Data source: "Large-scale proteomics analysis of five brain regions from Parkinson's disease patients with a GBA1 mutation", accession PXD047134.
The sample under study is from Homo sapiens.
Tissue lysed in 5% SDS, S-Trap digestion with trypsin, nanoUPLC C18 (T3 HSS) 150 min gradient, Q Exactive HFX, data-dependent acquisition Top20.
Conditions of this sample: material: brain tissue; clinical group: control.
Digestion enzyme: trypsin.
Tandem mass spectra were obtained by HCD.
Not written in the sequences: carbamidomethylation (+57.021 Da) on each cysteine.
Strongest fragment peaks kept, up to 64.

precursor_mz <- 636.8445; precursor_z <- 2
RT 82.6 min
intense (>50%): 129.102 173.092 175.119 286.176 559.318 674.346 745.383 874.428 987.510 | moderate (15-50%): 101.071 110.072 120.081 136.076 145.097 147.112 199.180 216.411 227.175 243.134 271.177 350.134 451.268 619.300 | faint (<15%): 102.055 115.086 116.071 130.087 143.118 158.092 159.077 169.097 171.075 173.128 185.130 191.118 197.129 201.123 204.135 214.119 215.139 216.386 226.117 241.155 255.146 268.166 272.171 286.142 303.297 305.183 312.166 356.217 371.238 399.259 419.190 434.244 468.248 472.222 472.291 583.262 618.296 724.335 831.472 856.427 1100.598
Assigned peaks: 175.119 = y1+ | 371.238 = y3+ | 472.291 = y4+ | 559.318 = y5+ | 674.346 = y6+ | 745.383 = y7+ | 874.428 = y8+ | 987.510 = y9+ | 1100.598 = y10+ | 173.092 = b2+ | 286.176 = b3+ | 399.259 = b4+ | 158.092 = y1-NH3+ | 268.166 = b3-H2O+ | 145.097 = a2+ | 185.130 = internal AL | 197.129 = internal PV | 199.180 = internal LL-CO | 215.139 = internal LE-CO | 227.175 = internal LL | 243.134 = internal LE | 286.142 = internal STP | 356.217 = internal LLE | 102.055 = imm E
First choice: TALLEAN[Deamidated]STPVR
Chance of being right: 99%
Calculated monoisotopic mass: 1271.6721 Da | Mass error: +1.8 ppm | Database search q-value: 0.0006 | Precursor neutral mass: 1271.674 Da | Order taken from the database: T1-A2, P10-V11